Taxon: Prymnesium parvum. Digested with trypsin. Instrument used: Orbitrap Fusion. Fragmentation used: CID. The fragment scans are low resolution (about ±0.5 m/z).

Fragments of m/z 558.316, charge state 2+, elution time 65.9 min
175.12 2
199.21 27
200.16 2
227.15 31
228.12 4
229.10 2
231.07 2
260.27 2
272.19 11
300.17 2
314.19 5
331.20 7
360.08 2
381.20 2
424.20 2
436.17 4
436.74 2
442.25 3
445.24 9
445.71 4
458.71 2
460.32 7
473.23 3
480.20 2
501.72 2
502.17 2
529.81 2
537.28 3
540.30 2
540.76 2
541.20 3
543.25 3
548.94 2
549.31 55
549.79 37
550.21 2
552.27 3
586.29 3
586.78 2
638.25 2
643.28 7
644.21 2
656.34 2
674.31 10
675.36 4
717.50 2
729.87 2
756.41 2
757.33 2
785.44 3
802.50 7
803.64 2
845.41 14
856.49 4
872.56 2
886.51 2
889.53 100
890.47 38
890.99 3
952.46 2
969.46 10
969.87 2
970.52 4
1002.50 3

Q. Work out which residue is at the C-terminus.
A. Lysine (K)

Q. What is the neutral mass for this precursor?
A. M = (m/z − 1.00728) × 2 = 1114.617 Da.

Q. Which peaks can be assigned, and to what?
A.
y8	889.53
precursor-H2O 2+	549.31
y8 13C	890.47
b2	227.15
a2	199.21
y6	674.31
b9	969.46
y8 2+	445.24
y4	460.32
y7	802.50
y3	331.20
y6 13C	675.36
b8	856.49
y9	1002.50
y2	260.27
y9 2+	501.72
b5-NH3	540.30
y7 13C	803.64

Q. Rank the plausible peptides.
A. LLSQDVEALK
How sure: firm, 99%

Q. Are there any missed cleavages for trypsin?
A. Count: 0.

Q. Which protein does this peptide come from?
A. L-type lectin-like domain-containing protein (AB1Y20_006791, A0AB34J1P1), residues 341 to 350.

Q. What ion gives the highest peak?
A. m/z 889.53 represents y8, namely the last 8 residues (SQDVEALK), charge 1+.

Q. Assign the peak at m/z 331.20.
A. The identity of the m/z 331.20 peak is y3: the last 3 residues (ALK), charge 1+.